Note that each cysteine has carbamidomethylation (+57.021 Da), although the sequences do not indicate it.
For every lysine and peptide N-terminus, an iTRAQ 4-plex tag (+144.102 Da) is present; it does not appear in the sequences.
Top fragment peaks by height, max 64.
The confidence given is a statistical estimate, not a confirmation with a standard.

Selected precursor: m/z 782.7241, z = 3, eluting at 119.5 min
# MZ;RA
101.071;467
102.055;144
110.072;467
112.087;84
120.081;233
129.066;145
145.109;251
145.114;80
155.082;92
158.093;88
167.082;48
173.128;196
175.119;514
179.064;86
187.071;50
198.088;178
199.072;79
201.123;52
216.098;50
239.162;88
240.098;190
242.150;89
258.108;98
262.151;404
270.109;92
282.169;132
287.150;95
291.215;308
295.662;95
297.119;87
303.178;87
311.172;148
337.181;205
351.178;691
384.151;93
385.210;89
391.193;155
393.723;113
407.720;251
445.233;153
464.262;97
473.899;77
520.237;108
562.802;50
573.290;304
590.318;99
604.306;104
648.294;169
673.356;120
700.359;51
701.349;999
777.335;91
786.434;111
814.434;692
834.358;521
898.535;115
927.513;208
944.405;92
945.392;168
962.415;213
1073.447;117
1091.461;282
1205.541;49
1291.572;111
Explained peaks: 175.119 -> y1; 262.151 -> y2; 391.193 -> y3; 520.237 -> y4; 648.294 -> y5; 777.335 -> y6; 834.358 -> y7; 962.415 -> y8; 1091.461 -> y9; 1291.572 -> y11; 282.169 -> b1; 445.233 -> b2; 573.290 -> b3; 287.150 -> b3++; 701.349 -> b4; 351.178 -> b4++; 814.434 -> b5; 407.720 -> b5++; 927.513 -> b6; 464.262 -> b6++; 158.093 -> y1-NH3; 944.405 -> y8-H2O; 945.392 -> y8-NH3; 1073.447 -> y9-H2O; 562.802 -> b8-H2O++; 673.356 -> a4; 786.434 -> a5; 173.128 -> internal SL-CO; 187.071 -> internal GE; 198.088 -> internal QS-H2O; 201.123 -> internal SL; 216.098 -> internal QS; 240.098 -> internal EQ-H2O; 242.150 -> internal QL; 258.108 -> internal EQ; 101.071 -> imm Q; 102.055 -> imm E; 110.072 -> imm H; 112.087 -> imm R-NH3; 145.109 -> cleaved tag
Assignment: HYQQLLQSLEQGEQEESR, almost certain
Formula: C96[13C]3H156N29[15N]O36 | Calculated monoisotopic mass: 2345.1370 Da | Error: +5.8 ppm | Explained intensity: 78% | Backbone bonds with an ion: 16 of 17 | Source protein: Plectin (Plec, Q9QXS1) | Residues: 1109-1126 | Precursor neutral mass: 2345.150 Da

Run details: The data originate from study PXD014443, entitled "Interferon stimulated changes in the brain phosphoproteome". The biological source of the sample is Mus musculus. Experimental condition: material: primary astrocytes; extract: singly phosphorylated peptides; fraction: 2. The protease used was trypsin. MS used: Q Exactive.